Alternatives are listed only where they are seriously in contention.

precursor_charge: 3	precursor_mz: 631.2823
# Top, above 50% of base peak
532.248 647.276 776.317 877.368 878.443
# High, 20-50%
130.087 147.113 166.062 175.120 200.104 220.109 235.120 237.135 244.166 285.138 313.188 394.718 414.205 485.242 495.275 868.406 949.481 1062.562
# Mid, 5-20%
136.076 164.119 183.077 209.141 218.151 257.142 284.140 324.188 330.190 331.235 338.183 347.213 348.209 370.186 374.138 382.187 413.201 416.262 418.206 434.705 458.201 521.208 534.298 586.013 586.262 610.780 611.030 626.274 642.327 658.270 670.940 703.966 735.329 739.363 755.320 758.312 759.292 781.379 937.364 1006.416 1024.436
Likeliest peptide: LPHFPM[Oxidation]EFTEDNQDR
Certainty: 99%
Competing matches: none found
Modifications: oxidation on M6
Molecular formula: C82H118N22O28S
Mass error: +2.3 ppm
Explained intensity: 39%
Cleavages seen: 10 of 14
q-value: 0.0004
Matched peaks: y7 (877.37) | y5 (647.28) | y6 (776.32) | y4 (532.25) | y1 (175.12) | b7 (868.41) | b4 (495.28) | int(PHFPM[Oxidation]E) (755.32) | y8 (1024.44) | b3 (348.21) | b3-H2O (330.19) | y6-H2O (758.31) | int(PM[Oxidation]E) (374.14) | y8-H2O (1006.42) | b6 2+ (370.19) | int(PHFPM[Oxidation]) (626.27) | int(PHF) (382.19) | b7 2+ (434.71) | int(FPM[Oxidation]E) (521.21) | y3 (418.21) | b6 (739.36) | y6-NH3 (759.29)

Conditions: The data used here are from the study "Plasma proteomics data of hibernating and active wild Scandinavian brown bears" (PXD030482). Biological source: Ursus arctos arctos. Plasma proteomics of wild subadult Scandinavian brown bears sampled during hibernation (winter) and in the active state (summer). Paired winter and summer samples from the same bears allow identification of proteins linked to hibernation physiology. Recorded for this sample: material: blood plasma (EDTA); extract: 50K MWCO filter permeate. The proteins underwent trypsin digestion. Acquisition details: instrument Q Exactive HF, fragmentation HCD.